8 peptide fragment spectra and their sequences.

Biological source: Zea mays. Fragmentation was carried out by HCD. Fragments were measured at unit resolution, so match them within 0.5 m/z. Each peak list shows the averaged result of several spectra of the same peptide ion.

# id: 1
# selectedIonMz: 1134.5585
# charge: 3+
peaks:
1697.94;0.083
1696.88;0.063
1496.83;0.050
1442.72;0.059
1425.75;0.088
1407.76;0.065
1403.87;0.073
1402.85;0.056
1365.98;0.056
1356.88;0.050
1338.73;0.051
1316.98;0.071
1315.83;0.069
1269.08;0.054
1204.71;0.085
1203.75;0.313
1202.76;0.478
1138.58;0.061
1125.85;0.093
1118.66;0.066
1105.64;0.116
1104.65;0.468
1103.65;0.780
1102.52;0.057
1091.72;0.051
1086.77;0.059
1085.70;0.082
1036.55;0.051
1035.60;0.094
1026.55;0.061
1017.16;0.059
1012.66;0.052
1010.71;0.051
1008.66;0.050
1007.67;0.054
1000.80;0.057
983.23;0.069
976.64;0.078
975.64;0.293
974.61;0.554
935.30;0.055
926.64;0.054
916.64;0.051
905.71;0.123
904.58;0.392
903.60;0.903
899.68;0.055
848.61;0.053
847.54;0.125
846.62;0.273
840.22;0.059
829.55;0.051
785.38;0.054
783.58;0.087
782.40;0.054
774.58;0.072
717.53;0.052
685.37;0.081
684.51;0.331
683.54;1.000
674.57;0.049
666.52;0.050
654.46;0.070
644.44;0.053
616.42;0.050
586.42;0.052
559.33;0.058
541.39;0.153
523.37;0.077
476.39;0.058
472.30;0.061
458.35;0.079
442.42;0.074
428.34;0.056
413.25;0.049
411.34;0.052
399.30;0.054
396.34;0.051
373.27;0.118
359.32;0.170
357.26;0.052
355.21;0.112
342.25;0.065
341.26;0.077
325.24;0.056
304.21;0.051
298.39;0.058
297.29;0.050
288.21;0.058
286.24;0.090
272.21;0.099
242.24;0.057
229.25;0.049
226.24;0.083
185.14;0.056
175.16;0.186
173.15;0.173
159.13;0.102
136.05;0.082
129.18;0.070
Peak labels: y1 (175.16), y2 (288.21), y3 (359.32), y4 (458.35), y6 (586.42), y7 (683.54), y8 (846.62), y9 (903.60), y10 (974.61), y11 (1103.65), y12 (1202.76), y13 (1315.83), y14 (1402.85), y23²⁺ (1118.66), b3 (272.21), b4 (373.27), b5 (559.33), b12 (1338.73), b13 (1425.75), b16 (1696.88), y3-H2O (341.26), y7-NH3 (666.52), y8-NH3 (829.55), y11-H2O (1085.70), b4-H2O (355.21), b5-H2O (541.39), b6-H2O (654.46), b7-H2O (782.40), b13-H2O (1407.76), a2 (173.15), a6 (644.44), b15-H2O²⁺ or b7-NH3 (783.58), imm(Y) (136.05), imm(W) (159.13), y7 iso1 (684.51), y8 iso1 (847.54), y9 iso1 (904.58), y10 iso1 (975.64), y11-H2O iso1 (1086.77), y11 iso1 (1104.65), y12 iso1 (1203.75), y13 iso1 (1316.98)
Sequence: SIATWLQDNHDGSTGLSTDSLVEAGYPGAVALR (prob. 0.99)

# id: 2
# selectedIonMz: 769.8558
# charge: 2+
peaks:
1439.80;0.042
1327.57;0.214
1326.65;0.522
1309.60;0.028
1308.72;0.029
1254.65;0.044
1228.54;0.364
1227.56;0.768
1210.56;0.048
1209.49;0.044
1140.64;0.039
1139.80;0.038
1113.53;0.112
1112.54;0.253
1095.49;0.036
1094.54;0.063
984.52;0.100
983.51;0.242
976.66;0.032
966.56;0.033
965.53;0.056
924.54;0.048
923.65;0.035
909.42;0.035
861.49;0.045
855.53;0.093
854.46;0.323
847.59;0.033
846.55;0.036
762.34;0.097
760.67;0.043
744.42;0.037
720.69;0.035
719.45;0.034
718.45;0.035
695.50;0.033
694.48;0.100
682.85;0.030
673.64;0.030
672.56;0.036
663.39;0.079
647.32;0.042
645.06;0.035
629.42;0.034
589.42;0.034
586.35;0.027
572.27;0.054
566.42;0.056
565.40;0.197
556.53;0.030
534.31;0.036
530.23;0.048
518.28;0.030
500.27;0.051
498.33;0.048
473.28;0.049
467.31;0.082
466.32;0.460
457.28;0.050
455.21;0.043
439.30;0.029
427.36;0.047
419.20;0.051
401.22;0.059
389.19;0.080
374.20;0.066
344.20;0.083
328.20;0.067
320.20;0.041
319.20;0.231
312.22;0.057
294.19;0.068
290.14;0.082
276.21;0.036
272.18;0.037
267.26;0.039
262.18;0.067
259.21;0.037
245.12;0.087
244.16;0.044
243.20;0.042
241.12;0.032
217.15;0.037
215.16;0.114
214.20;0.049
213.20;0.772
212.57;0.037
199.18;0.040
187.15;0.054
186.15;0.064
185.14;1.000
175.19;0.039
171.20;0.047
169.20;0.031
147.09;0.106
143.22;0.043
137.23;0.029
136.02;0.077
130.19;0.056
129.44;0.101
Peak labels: y1 (147.09), y2 (262.18), y3 (319.20), y4 (466.32), y5 (565.40), y6 (694.48), y7 (854.46), y8 (983.51), y9 (1112.54), y10 (1227.56), y11 (1326.65), y12 (1439.80), b2 (213.20), b3 (312.22), b4 (427.36), b5 (556.53), y2-H2O (244.16), y2-NH3 (245.12), y8-H2O (965.53), y9-H2O (1094.54), y10-H2O (1209.49), y10-NH3 (1210.56), a2 (185.14), y4 iso1 (467.31), y5 iso1 (566.42), y6 iso1 (695.50), y7 iso1 (855.53), y8 iso1 (984.52), y9 iso1 (1113.53), y10 iso1 (1228.54), y11 iso1 (1327.57)
Sequence: VLVDEEC[Carbamidomethyl]EVFGDK (prob. 0.99)

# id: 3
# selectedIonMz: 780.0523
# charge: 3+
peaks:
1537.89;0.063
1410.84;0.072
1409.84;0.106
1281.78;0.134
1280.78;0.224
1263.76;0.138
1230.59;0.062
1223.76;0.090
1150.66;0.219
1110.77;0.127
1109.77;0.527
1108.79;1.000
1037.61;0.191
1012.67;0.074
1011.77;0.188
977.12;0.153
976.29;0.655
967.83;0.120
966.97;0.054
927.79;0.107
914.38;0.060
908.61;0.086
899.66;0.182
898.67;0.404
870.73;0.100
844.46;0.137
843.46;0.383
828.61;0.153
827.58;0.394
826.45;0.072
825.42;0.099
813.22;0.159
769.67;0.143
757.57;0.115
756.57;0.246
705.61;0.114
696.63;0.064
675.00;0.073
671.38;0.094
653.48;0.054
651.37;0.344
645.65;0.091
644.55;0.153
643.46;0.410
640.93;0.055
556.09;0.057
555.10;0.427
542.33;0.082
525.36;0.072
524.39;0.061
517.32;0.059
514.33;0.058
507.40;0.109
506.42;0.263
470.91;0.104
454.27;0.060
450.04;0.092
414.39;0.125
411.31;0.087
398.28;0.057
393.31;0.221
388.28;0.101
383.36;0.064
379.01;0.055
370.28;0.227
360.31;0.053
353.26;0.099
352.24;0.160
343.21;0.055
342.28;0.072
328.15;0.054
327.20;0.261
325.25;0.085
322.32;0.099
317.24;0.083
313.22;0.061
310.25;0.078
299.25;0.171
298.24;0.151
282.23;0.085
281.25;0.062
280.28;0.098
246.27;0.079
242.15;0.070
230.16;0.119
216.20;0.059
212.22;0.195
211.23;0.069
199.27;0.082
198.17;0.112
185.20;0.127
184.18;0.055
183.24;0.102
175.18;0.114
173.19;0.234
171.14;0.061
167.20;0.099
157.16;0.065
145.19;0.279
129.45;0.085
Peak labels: y1 (175.18), y2 (246.27), y3 (393.31), y4 (506.42), y5 (643.46), y5²⁺ (322.32), y6 (756.57), y6²⁺ (379.01), y7 (827.58), y7²⁺ (414.39), y8 (898.67), y8²⁺ (450.04), y10 (1108.79), y10²⁺ (555.10), y11 (1223.76), y12 (1280.78), y12²⁺ (640.93), y13 (1409.84), y13²⁺ (705.61), y13³⁺ (470.91), y15 (1537.89), y15²⁺ (769.67), y16²⁺ (813.22), y17²⁺ (870.73), y18²⁺ (927.79), y19²⁺ (976.29), y19³⁺ (651.37), b2 (173.19), b3 (230.16), b4 (317.24), b5 (388.28), b14 (1230.59), y1-H2O (157.16), y12-NH3 (1263.76), y13-H2O²⁺ (696.63), b3-H2O (212.22), b4-H2O (299.25), b5-H2O (370.28), a2 (145.19), a5 (360.31), y9 or y20²⁺ (1011.77), y4 iso1 (507.40), y5 iso1 (644.55), y6 iso1 (757.57), y7 iso1 (828.61), y8 iso1 (899.66), y10 iso1 (1109.77), y12 iso1 (1281.78), y13 iso1 (1410.84)
Sequence: TAGSAPNDSGAEGDPLAALHLFAR (prob. 0.99)

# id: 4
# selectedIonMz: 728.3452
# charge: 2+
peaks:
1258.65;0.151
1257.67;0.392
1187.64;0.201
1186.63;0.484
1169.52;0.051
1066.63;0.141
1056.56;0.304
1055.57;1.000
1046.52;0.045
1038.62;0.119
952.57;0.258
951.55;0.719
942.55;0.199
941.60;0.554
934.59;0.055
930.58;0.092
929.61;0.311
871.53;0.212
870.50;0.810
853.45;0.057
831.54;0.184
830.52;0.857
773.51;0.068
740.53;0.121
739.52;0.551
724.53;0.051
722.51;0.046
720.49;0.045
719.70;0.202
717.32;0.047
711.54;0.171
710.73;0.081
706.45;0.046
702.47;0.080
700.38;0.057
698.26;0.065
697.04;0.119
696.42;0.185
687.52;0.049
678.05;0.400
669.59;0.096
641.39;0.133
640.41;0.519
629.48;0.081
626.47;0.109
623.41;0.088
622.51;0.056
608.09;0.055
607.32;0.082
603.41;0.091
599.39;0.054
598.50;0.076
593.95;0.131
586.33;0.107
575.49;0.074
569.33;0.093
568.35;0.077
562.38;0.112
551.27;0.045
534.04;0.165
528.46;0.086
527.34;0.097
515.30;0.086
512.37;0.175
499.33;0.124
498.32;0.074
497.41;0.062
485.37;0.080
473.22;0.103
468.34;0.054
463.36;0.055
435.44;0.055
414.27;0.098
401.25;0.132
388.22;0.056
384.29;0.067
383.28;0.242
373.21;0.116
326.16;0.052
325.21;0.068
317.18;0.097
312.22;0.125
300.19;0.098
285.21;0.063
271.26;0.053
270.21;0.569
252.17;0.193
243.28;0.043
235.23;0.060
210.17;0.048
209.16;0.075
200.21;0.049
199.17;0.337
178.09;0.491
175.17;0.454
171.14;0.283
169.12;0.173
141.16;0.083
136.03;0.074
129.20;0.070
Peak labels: y1 (175.17), y2 (312.22), y4 (512.37), y5 (640.41), y6 (739.52), y7 (870.50), y8 (941.60), y9 (1055.57), y10 (1186.63), y10²⁺ (593.95), y11 (1257.67), y11²⁺ (629.48), y12²⁺ (678.05), b2 (199.17), b3 (270.21), b4 (401.25), b5 (515.30), b6 (586.33), b7 (717.32), y5-NH3 (623.41), y6-NH3 (722.51), y7-NH3 (853.45), y10-NH3 (1169.52), b3-H2O (252.17), b5-H2O (497.41), b5-NH3 (498.32), b6-H2O (568.35), b6-NH3 (569.33), b7-NH3 (700.38), a2 (171.14), a4 (373.21), y3 or b4-H2O (383.28), precursor-H2O²⁺ (719.70), y5 iso1 (641.39), y6 iso1 (740.53), y7 iso1 (871.53), y8 iso1 (942.55), y9 iso1 (1056.56), y10 iso1 (1187.64), y11 iso1 (1258.65)
Sequence: TPAMNAMVQEAHR (prob. 0.99)

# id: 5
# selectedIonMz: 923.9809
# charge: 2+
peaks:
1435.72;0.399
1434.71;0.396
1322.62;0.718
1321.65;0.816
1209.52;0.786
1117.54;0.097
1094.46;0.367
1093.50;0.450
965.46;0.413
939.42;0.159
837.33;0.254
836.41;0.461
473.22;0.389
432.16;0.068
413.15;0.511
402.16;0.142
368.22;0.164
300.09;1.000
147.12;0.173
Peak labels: y3 (402.16), y4 (473.22), y7 (836.41), y8 (965.46), y9 (1093.50), y11 (1321.65), y12 (1434.71), b3 (300.09), b4 (413.15), y7 iso1 (837.33), y9 iso1 (1094.46), y11 iso1 (1322.62), y12 iso1 (1435.72)
Sequence: VAEILLDQESFEANIR (prob. 0.99)

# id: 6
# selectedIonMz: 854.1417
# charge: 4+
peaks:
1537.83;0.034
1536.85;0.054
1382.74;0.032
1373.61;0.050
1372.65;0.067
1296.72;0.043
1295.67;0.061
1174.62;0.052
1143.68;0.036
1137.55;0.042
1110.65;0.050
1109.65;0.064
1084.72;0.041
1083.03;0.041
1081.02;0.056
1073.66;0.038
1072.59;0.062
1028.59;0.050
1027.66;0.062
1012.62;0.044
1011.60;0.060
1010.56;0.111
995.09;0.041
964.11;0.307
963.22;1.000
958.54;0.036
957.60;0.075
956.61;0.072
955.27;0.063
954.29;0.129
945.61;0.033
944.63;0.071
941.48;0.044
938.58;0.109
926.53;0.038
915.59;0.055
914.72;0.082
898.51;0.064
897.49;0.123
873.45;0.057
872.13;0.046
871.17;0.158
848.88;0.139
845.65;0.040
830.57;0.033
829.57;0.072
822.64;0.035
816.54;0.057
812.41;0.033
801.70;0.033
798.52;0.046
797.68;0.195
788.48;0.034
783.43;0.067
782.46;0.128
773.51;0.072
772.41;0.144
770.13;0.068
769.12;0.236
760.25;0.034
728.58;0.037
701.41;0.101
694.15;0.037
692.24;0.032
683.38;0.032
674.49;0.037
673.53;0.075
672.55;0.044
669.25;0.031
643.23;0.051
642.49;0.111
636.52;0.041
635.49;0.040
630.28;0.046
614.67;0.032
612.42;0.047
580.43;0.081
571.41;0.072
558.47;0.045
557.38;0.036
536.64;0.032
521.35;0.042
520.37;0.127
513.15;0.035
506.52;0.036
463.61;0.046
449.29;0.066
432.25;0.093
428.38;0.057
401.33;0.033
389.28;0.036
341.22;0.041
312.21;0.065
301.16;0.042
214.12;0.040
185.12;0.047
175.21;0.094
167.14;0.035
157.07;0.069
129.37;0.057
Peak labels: y1 (175.21), y2 (312.21), y3 (449.29), y4 (520.37), y5 (635.49), y6 (782.46), y7 (897.49), y8 (1010.56), y9 (1109.65), y11 (1295.67), y12 (1382.74), y14 (1536.85), y14²⁺ (769.12), y15²⁺ (797.68), y16²⁺ (871.17), y17²⁺ (914.72), y18²⁺ (963.22), y18³⁺ (642.49), y21²⁺ (1084.72), b4 (432.25), b6 (630.28), b7 (701.41), b8 (772.41), b9 (873.45), b10 (944.63), b11 (1072.59), b12²⁺ (580.43), y18-H2O²⁺ (954.29), b7-H2O (683.38), b10-H2O (926.53), b15-H2O (1372.65), y4 iso1 (521.35), b8 iso1 (773.51), y6 iso1 (783.43), y7 iso1 (898.51), b10 iso1 (945.61), y8 iso1 (1011.60), b11 iso1 (1073.66), y9 iso1 (1110.65), y11 iso1 (1296.72), y14 iso1 (1537.83)
Sequence: VGC[Carbamidomethyl]DPTAATAQSSGSVPSFGPGSGEVLDFDAHHR (prob. 0.99)

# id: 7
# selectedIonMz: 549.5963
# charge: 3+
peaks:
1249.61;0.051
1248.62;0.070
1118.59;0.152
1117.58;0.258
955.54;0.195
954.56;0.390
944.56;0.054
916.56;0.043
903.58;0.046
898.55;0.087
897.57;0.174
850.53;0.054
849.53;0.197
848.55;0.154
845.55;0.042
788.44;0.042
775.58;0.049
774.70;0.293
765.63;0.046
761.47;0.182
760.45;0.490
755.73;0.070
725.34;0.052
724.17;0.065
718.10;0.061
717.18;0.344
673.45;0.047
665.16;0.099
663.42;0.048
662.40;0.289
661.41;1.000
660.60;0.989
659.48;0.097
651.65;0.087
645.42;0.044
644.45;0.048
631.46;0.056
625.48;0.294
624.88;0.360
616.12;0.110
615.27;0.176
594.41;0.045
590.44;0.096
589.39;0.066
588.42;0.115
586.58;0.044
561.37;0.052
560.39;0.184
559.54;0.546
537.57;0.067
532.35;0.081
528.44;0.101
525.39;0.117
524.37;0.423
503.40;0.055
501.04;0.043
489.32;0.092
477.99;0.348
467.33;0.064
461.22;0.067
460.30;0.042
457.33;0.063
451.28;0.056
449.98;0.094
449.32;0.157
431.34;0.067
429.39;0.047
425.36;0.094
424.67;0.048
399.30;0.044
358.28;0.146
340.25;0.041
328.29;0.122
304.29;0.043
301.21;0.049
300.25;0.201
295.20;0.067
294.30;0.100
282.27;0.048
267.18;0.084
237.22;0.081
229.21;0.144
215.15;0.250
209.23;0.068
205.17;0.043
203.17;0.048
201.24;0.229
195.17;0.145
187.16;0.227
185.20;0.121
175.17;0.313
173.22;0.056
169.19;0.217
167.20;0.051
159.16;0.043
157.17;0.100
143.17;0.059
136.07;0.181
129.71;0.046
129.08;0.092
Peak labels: y1 (175.17), y2 (304.29), y3 (467.33), y4 (524.37), y5 (661.41), y6 (760.45), y7 (897.57), y8 (954.56), y8²⁺ (477.99), y9 (1117.58), y9²⁺ (559.54), y10 (1248.62), y10²⁺ (624.88), y11²⁺ (660.60), y12²⁺ (717.18), y13²⁺ (774.70), b2 (215.15), b3 (328.29), b4 (399.30), y1-H2O (157.17), a2 (187.16), a3 (300.25), y7²⁺ or y3-H2O (449.32), imm(Y) (136.07), y4 iso1 (525.39), y5 iso1 (662.40), y6 iso1 (761.47), y7 iso1 (898.55), y8 iso1 (955.54), y9 iso1 (1118.59), y10 iso1 (1249.61)
Sequence: VDIAMYGHVHGYER (prob. 0.99)

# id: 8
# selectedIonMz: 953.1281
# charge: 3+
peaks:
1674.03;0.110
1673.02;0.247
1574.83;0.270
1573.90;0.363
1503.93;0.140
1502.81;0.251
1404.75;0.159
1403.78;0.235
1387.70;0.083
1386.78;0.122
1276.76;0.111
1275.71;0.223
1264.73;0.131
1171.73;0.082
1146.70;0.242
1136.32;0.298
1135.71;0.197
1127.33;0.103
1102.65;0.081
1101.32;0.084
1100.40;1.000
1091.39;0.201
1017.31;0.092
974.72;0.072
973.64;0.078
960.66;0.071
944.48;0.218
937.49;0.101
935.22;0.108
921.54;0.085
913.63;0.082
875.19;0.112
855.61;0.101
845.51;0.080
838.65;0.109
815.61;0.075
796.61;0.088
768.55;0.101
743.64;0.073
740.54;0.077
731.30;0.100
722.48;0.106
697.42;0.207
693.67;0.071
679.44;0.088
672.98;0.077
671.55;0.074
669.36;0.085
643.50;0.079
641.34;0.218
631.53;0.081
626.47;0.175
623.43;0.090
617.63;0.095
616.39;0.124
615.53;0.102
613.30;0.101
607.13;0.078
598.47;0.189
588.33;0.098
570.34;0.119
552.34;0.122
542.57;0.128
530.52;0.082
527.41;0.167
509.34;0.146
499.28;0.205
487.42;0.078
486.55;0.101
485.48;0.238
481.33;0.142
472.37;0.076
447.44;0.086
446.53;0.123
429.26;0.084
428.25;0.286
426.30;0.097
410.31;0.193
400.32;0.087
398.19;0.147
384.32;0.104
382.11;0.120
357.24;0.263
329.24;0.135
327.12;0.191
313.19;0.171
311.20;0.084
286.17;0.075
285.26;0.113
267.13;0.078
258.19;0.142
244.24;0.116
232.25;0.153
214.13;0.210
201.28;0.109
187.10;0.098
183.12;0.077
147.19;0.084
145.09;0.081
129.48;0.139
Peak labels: y1 (147.19), y3 (357.24), y4 (485.48), y7 (815.61), y8 (944.48), y9²⁺ (530.52), y10 (1146.70), y11 (1275.71), y12 (1403.78), y13 (1502.81), y14 (1573.90), y15 (1673.02), y20²⁺ (1100.40), y21²⁺ (1135.71), b2 (145.09), b3 (232.25), b7 (588.33), y12-NH3 (1386.78), b5-H2O (428.25), b6-H2O (499.28), b7-H2O (570.34), b5-H2O iso1 (429.26), y4 iso1 (486.55), y11 iso1 (1276.76), y12-NH3 iso1 (1387.70), y12 iso1 (1404.75), y13 iso1 (1503.93), y14 iso1 (1574.83), y15 iso1 (1674.03)
Sequence: SGSVDAAAPNDTVVAVQESDENTDKPLK (prob. 0.99)